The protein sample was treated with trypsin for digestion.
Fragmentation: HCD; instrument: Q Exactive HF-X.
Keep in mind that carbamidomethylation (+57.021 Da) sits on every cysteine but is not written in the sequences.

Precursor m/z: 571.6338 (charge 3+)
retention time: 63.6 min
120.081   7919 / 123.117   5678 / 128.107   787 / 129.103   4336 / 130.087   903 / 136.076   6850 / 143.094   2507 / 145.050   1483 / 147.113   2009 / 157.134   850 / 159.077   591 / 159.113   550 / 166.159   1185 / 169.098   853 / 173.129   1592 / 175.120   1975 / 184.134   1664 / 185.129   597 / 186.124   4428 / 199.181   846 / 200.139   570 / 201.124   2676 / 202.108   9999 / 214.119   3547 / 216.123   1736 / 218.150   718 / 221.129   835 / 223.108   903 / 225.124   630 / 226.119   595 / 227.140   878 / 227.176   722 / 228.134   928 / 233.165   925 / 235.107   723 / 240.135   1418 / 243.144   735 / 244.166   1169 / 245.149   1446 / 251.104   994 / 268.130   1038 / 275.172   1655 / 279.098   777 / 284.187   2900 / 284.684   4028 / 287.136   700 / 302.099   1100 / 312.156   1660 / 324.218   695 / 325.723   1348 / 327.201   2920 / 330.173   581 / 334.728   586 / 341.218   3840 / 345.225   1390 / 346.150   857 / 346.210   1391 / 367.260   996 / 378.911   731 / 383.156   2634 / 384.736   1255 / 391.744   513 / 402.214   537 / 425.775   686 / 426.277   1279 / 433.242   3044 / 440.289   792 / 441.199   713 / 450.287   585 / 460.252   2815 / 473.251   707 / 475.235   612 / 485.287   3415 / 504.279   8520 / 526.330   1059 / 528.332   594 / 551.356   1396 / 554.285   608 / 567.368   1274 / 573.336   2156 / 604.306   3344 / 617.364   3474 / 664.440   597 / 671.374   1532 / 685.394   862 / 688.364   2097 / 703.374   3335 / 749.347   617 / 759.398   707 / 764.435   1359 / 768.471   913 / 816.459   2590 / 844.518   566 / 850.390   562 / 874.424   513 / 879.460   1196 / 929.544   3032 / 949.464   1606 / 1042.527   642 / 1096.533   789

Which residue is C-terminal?
That is lysine (K).

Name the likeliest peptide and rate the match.
VTNKEVYDFLASAGAK (99%)

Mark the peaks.
147.11 is y1+, 218.15 is y2+, 275.17 is y3+, 346.21 is y4+, 433.24 is y5+, 504.28 is y6+, 617.36 is y7+, 764.44 is y8+, 879.46 is y9+, 1042.53 is y10+, 201.12 is b2+, 671.37 is b6+, 949.46 is b8+, 475.24 is b8++, 1096.53 is b9+, 129.10 is y1-H2O+, 130.09 is y1-NH3+, 200.14 is y2-H2O+, 173.13 is a2+, 287.14 is int(ASAG), 120.08 is imm F, 136.08 is imm Y
Further peaks fit a co-eluting peptide: NVLLVGLSGDR (2+), giving 175.12 is y1+, 214.12 is b2+, 327.20 is b3+, 440.29 is b4+, 604.31 is y6+, 703.37 is y7+, 816.46 is y8+, 929.54 is y9+